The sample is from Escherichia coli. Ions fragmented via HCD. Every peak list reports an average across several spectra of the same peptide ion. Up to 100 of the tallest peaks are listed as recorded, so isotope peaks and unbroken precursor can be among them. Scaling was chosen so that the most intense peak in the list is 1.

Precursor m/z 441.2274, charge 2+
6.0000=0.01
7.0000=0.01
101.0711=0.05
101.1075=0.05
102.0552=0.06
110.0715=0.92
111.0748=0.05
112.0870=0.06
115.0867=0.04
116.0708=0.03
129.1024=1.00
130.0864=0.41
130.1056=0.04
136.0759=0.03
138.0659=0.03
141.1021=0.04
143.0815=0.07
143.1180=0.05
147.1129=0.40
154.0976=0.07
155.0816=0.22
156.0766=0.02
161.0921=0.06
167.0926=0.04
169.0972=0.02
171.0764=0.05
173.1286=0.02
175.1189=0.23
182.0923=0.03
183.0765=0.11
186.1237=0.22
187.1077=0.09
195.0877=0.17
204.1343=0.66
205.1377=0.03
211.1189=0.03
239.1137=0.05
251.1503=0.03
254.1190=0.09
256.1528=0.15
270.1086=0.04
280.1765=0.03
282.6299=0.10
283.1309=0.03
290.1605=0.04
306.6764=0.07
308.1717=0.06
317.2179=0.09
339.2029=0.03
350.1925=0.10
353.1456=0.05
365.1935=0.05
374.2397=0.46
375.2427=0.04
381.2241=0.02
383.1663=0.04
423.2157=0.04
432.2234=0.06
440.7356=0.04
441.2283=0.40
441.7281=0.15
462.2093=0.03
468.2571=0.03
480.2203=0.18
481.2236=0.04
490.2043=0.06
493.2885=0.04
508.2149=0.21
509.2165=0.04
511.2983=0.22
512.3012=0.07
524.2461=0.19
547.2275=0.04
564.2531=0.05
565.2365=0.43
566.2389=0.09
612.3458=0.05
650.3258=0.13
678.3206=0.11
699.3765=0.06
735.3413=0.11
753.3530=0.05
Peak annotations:
101.1075 → imm K
110.0715 → imm H
111.0748 → imm H iso1
129.1024 → y1-H2O
130.0864 → y1-NH3
130.1056 → y1-H2O iso1
147.1129 → y1
155.0816 → a2
167.0926 → internal HG-CO
183.0765 → b2
186.1237 → y2-H2O
187.1077 → y2-NH3
195.0877 → internal HG
204.1343 → y2
205.1377 → y2 iso1
211.1189 → internal TH-CO
239.1137 → internal TH
256.1528 → y5 2+
270.1086 → b3
306.6764 → y6 2+
308.1717 → internal HGI
317.2179 → y3
350.1925 → y7 2+
353.1456 → b4-H2O
365.1935 → internal HGIG
374.2397 → y4
375.2427 → y4 iso1
383.1663 → internal STHG
432.2234 → parent-H2O 2+
441.2283 → parent 2+
441.7281 → parent 2+ iso1
480.2203 → a5
481.2236 → a5 iso1
490.2043 → b5-H2O
508.2149 → b5
509.2165 → b5 iso1
511.2983 → y5
512.3012 → y5 iso1
547.2275 → b6-H2O
565.2365 → b6
566.2389 → b6 iso1
612.3458 → y6
650.3258 → a7
678.3206 → b7
699.3765 → y7
735.3413 → b8
Rank 1: Q[Gln->pyro-Glu]ASTHGIGK - 99%
Modified residues: cyclisation to pyroglutamate on Q1; Chemical formula: C37H60N12O13; Share of listed intensity explained: 81%; Source protein: Phosphoglycerate kinase (pgk, P0A799)